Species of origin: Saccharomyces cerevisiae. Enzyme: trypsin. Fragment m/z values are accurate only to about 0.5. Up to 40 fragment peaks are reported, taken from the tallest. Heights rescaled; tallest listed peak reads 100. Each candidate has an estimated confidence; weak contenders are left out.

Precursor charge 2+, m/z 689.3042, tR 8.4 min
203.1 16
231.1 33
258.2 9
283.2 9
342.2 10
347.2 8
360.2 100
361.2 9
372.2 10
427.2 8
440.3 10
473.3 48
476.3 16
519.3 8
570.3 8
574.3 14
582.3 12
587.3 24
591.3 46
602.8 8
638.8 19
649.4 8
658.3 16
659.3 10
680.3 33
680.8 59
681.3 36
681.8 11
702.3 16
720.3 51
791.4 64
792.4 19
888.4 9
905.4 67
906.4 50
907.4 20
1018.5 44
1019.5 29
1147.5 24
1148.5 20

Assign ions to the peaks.
203.1 (a2) | 231.1 (b2) | 258.2 (y2-18) | 342.2 (b3-18) | 347.2 (y3) | 360.2 (b3) | 361.2 (b3 M+1) | 473.3 (b4) | 476.3 (y4) | 570.3 (b5-17) | 574.3 (y5-17 or y10^2+) | 587.3 (b5) | 591.3 (y5) | 638.8 (y11^2+) | 658.3 (b6) | 680.3 (precursor-18^2+) | 702.3 (y6-18) | 720.3 (y6) | 791.4 (y7) | 792.4 (y7 M+1) | 888.4 (y8-17) | 905.4 (y8) | 906.4 (y8 M+1) | 1018.5 (y9) | 1019.5 (y9 M+1) | 1147.5 (y10) | 1148.5 (y10 M+1)

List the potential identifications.
TEELNAEDEAEK (confidence 0.99)

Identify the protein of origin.
DnaJ-like protein 1 (DJP1, P40564), residues 113 to 124.

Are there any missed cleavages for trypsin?
None were missed.